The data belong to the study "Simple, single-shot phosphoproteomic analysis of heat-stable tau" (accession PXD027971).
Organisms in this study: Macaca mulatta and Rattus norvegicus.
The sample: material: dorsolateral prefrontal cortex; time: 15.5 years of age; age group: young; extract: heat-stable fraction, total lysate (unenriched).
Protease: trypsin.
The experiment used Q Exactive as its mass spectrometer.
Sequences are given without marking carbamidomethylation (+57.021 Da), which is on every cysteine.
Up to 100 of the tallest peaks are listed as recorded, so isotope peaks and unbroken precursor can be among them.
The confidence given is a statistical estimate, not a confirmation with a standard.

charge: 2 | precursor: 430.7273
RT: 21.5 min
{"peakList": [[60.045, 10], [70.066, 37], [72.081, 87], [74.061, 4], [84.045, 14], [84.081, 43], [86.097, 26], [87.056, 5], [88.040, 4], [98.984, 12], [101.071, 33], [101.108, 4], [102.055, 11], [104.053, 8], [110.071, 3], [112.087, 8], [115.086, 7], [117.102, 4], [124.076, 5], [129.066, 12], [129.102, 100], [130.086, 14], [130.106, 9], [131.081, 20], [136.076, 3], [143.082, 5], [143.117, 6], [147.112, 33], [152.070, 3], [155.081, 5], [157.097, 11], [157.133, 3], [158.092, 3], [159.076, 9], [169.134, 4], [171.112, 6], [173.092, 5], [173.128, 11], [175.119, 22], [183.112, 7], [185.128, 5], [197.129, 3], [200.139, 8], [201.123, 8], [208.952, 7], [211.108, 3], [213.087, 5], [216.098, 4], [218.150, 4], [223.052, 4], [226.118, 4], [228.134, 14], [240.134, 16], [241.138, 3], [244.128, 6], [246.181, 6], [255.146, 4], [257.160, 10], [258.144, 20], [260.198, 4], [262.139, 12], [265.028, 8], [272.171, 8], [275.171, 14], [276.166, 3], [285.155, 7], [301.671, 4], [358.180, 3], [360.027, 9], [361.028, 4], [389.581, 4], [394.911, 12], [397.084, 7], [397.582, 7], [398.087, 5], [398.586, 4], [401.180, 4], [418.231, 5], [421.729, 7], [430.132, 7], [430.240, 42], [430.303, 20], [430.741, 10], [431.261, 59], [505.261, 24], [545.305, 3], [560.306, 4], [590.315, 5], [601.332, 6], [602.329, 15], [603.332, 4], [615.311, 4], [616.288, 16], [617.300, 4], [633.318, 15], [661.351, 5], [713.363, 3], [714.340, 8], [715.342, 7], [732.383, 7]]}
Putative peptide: GAVQSGVDK [99%]
Mods: none
Error: +0.1 ppm
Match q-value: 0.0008
Order not fixed by the main ion series: G1-A2, G6-V7
Identified fragments: 147.112 y1, 262.139 y2, 418.231 y4, 505.261 y5, 633.318 y6, 732.383 y7, 129.066 b2, 228.134 b3, 714.340 b8, 129.102 y1-18, 130.086 y1-17, 244.128 y2-18, 615.311 y6-18, 616.288 y6-17, 358.180 y7-17^2, 101.071 a2, 200.139 a3, 60.045 immonium S, 72.081 immonium V, 84.045 immonium Q-17, 84.081 immonium K-17, 88.040 immonium D, 101.108 immonium K, 130.106 y1-18+i